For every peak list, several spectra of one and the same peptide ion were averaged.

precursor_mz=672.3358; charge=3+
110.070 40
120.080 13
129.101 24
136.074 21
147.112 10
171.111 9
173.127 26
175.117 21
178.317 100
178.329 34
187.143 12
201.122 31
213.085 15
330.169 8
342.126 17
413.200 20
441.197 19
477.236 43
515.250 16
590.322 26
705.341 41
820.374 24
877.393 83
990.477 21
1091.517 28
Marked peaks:
y(1) +R	175.117
y(4) +TSN	477.236
y(5) +L	590.322
y(6) +N(+0.98)	705.341
y(7) +D	820.374
y(8) +G	877.393
y(9) +L	990.477
y(10) +T	1091.517
b(2) +VT	201.122
b(4) +PD	413.200
a(2)	173.127
internal LG	171.111
internal PD	213.085
internal N(+0.98)LT	330.169
internal PDE	342.126
internal PDEV	441.197
Matches:
- VTPDEVSPVTLGDN(+0.98)LTSNR (prob. 99%)
Modified residues: deamidation on N14; Theoretical neutral mass: 2013.9855 Da; Explained intensity: 61%; Protein match: 4-deoxy-L-threo-5-hexosulose-uronate ketol-isomerase (kduI, Q46938); Residues: 142-160; Protein's organism: Escherichia coli

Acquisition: This sample is of Escherichia coli origin. Precursor fragmentation: HCD.